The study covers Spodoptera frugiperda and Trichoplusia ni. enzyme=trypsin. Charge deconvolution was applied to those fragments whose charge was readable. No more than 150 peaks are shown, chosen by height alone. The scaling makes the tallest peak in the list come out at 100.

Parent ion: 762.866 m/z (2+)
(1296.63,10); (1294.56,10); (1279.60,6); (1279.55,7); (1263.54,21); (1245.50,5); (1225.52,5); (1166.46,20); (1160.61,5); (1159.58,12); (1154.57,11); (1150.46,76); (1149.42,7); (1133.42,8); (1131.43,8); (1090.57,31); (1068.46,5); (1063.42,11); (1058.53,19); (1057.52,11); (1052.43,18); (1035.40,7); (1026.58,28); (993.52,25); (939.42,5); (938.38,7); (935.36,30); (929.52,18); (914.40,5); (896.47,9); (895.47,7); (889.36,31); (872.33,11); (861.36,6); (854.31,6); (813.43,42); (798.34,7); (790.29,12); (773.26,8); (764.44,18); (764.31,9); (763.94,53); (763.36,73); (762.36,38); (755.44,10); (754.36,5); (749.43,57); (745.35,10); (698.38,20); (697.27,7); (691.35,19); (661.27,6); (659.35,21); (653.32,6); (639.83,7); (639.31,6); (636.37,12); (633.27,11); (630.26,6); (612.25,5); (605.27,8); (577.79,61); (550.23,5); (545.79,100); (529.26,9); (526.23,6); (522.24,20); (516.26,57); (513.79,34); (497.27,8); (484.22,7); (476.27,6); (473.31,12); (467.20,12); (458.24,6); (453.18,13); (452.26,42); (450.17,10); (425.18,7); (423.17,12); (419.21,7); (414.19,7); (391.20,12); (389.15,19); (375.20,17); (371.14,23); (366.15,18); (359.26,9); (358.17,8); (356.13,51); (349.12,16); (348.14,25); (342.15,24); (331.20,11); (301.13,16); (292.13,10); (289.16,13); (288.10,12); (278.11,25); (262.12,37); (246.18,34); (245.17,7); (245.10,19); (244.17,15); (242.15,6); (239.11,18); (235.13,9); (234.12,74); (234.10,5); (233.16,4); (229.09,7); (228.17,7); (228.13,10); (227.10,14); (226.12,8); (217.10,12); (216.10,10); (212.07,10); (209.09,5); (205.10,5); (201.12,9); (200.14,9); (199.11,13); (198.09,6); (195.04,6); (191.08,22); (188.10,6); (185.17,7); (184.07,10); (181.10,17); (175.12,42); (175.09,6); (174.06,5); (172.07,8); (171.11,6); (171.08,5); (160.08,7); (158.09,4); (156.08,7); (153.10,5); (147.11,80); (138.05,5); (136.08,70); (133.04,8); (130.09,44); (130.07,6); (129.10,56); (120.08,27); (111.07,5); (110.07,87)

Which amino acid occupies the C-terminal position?
The residue is lysine (K).

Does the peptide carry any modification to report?
Yes, the peptide has carbamidomethylation on C6.

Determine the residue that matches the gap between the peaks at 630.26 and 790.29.
Observed 160.03, residue mass 160.03, matched to cysteine (C) with carbamidomethylation.

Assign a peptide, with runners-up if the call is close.
1. NNHTYC(+57.02)VYNLVK - 99%

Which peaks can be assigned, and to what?
110.07 -> immonium H; 111.07 -> immonium H iso1; 129.10 -> y1-H2O; 130.09 -> y1-NH3; 133.04 -> immonium C(cam); 136.08 -> immonium Y; 147.11 -> y1; 212.07 -> b2-NH3; 228.17 -> y2-H2O; 229.09 -> b2; 246.18 -> y2; 348.14 -> b3-H2O; 349.12 -> b3-NH3; 359.26 -> y3; 366.15 -> b3; 391.20 -> internal YNL; 423.17 -> internal YC(+57.02)V; 450.17 -> b4-NH3; 467.20 -> b4; 473.31 -> y4; 612.25 -> b5-H2O; 630.26 -> b5; 636.37 -> y5; 639.83 -> y10-H2O^2; 754.36 -> parent-NH3^2; 773.26 -> b6-NH3; 790.29 -> b6; 872.33 -> b7-NH3; 889.36 -> b7; 895.47 -> y7; 1035.40 -> b8-NH3; 1052.43 -> b8; 1058.53 -> y8; 1159.58 -> y9; 1166.46 -> b9; 1279.55 -> b10; 1279.60 -> y10-NH3; 1296.63 -> y10

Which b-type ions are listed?
b2, b3, b4, b5, b6, b7, b8, b9 and b10.

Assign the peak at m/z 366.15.
m/z 366.15, ion b3, the first 3 residues (NNH), charge 1+.